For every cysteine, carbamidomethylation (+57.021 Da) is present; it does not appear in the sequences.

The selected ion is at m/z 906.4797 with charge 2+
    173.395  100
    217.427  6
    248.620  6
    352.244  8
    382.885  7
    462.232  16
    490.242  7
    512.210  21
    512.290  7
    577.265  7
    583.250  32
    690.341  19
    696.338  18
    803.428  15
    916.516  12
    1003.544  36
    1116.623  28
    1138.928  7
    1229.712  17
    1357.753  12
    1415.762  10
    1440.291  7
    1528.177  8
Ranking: {"(-17.03)-QQSAGGALLSLILDSAER": "firm"}
Elemental formula: C77H130N22O28
Error: +1.3 ppm
Matched intensity: 57%
Bond coverage: 10 of 17
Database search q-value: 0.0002
Neutral mass: 1810.945 Da
Fragment annotation:
y4 462.232
b6 512.210
y5 577.265
b7 583.250
y6 690.341
b8 696.338
y7 803.428
y8 916.516
y9 1003.544
y10 1116.623
y11 1229.712
y13 1357.753

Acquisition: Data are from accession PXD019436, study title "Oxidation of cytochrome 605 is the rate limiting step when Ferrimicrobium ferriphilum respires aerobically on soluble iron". Derived from Ferrimicrobium acidiphilum DSM 19497. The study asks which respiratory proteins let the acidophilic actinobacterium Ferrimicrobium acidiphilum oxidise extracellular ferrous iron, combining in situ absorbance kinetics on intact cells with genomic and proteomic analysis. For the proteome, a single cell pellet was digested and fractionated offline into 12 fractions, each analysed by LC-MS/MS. Conditions of this sample: run type: fraction series; strain: DSM 19497; material: cells; fraction: basic reverse phase fraction 03. The proteins had been digested by trypsin. Mass spectrometer Orbitrap Fusion, fragmentation HCD.